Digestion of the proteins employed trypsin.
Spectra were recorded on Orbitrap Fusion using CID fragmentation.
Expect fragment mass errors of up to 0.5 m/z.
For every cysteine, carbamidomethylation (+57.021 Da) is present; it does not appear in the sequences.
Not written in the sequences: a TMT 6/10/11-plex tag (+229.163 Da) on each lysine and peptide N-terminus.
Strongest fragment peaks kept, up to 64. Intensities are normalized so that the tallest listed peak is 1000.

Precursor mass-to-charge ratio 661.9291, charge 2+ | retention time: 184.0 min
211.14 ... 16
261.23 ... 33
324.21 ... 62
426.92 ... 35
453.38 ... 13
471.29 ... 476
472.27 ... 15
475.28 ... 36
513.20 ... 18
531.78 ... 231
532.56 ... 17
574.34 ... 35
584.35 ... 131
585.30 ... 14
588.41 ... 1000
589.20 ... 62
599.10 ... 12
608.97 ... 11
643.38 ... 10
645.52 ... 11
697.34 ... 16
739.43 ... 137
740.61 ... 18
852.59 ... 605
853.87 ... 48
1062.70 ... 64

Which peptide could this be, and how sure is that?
{"SPVLLLPLIE": "99%"}

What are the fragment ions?
261.23 is y2, 471.29 is y4, 472.27 is y4+i, 584.35 is y5, 585.30 is y5+i, 739.43 is b5, 740.61 is b5+i, 852.59 is b6, 1062.70 is b8

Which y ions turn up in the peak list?
y2, y4 and y5.

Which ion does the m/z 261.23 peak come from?
The ion y2 accounts for m/z 261.23: the last 2 residues (IE), charge 1+.

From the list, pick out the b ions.
b5, b6 and b8.

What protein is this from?
Citrate lyase alpha chain (PAPYR_9652, A0ABQ8U7X2), residues 815 to 824.